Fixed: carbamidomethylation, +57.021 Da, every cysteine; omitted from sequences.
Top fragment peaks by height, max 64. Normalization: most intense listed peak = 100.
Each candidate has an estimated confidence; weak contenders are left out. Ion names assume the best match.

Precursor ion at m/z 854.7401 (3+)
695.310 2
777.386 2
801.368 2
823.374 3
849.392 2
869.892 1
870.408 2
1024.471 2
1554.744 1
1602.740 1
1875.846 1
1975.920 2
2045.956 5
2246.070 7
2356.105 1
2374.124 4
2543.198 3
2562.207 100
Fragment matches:
695.310: y6
823.374: y7
801.368: y14++
869.892: y15++
1875.846: y16
2045.956: y18
2246.070: y20
2374.124: y21
2356.105: y21-H2O
2562.207: precursor
Peptide: STQTVAVHHPQYGFSVQGDYQGR
Estimated probability: 90%
Chemical formula: C112H164N34O36; Theoretical neutral mass: 2561.2047 Da; Mass error: -2.4 ppm; Share of listed intensity explained: 89%; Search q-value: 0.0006; Source protein: Nectin-3 (Nectin3, Q9JLB9); Measured neutral mass: 2561.198 Da

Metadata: The sample derives from Mus musculus. Conditions of this sample: treatment: proximity-dependent biotinylation of Lima1 interactors; extract: anti-biotin antibody enrichment of biotinylated peptides. The proteins had been digested by trypsin. Data were collected on timsTOF Pro. Note that fragments of known charge are reported as if singly charged.